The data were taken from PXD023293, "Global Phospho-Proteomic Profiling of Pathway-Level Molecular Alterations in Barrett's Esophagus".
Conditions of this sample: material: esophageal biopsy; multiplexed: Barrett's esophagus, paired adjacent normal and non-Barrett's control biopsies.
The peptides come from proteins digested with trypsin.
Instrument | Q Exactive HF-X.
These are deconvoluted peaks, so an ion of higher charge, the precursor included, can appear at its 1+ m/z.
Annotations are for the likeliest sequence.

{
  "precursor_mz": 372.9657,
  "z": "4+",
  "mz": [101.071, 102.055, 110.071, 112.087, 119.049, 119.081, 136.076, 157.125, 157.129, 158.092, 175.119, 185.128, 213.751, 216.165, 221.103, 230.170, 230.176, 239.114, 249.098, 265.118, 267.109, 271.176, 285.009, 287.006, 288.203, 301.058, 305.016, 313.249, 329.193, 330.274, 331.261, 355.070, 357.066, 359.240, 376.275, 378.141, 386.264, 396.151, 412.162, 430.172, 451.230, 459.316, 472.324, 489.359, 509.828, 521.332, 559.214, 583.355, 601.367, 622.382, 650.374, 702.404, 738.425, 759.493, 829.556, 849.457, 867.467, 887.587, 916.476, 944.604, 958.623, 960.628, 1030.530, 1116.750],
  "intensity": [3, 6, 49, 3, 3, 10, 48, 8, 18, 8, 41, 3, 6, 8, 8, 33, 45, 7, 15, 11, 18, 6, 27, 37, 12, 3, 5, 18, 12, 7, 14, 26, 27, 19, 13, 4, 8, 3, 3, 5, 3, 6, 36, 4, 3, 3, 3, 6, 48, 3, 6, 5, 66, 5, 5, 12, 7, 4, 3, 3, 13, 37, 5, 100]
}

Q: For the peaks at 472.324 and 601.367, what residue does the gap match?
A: Taking the difference yields 129.043, in agreement with glutamate (E), residue mass 129.043.

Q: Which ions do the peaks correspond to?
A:
mz,ion
738.425,y6
110.071,immonium H
601.367,y5
136.076,immonium Y
175.119,y1
472.324,y4
230.170,cleaved tag
359.240,y3
849.457,y7-H2O
288.203,y2
158.092,y1-NH3
867.467,y7
271.176,y2-NH3
459.316,b2
102.055,immonium E
583.355,y5-H2O
650.374,internal K[TMT6plex]YE
430.172,internal YEH
1030.530,y8
378.141,internal EHE-H2O
451.230,internal HELA
112.087,immonium R-NH3
412.162,internal YEH-H2O
396.151,internal EHE
559.214,internal YEHE
622.382,b3

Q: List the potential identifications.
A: TK[TMT6plex]YEHELALR
P(correct): 99%

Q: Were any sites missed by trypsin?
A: 1; cleavage was missed after K2.

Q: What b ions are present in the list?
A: b2 and b3.